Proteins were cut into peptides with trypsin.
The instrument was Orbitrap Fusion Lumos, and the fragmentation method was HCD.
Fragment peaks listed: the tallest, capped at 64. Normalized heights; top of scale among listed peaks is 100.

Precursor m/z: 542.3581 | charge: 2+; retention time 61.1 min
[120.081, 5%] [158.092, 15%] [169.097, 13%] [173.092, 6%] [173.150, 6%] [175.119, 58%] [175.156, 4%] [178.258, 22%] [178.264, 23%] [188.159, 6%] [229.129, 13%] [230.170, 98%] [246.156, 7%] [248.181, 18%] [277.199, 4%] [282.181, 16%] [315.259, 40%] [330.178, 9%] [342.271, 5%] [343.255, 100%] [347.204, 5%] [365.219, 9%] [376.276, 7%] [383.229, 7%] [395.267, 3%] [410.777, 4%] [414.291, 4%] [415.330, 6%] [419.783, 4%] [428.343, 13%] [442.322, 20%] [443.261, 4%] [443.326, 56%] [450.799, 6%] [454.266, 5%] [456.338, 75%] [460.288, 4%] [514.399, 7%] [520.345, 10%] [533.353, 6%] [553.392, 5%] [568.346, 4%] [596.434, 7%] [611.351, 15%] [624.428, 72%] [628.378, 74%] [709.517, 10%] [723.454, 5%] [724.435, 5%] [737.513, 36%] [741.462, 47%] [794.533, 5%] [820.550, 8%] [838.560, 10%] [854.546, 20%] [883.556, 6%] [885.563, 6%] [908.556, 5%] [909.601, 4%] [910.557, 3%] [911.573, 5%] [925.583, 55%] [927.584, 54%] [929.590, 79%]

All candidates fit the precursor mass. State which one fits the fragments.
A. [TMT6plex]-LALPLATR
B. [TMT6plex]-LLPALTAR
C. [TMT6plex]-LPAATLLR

(B)
How many b and y ions match? 9 for A, 13 for B and 4 for C.

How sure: 0.99
Peak annotations:
| m/z | ion |
|---|---|
| 343.26 | b1 |
| 230.17 | intact tag |
| 456.34 | b2 |
| 628.38 | y6 |
| 624.43 | b4 |
| 175.12 | y1 |
| 741.46 | y7 |
| 315.26 | a1 |
| 737.51 | b5 |
| 282.18 | int LPA |
| 158.09 | y1-NH3 |
| 611.35 | y6-NH3 |
| 229.13 | y2-NH3 |
| 169.10 | int PA |
| 428.34 | a2 |
| 838.56 | b6 |
| 709.52 | a5 |
| 330.18 | y3-NH3 |
| 820.55 | b6-H2O |
| 596.43 | a4 |
| 383.23 | int PALT |
| 246.16 | y2 |
| 533.35 | parent-H2O^2+ |
| 173.09 | int TA |
| 724.44 | y7-NH3 |
| 723.45 | y7-H2O |
| 553.39 | b3 |
| 347.20 | y3 |
| 454.27 | int PALTA |
| 443.26 | y4-NH3 |
| 460.29 | y4 |
| 909.60 | b7 |
| 395.27 | int LPAL |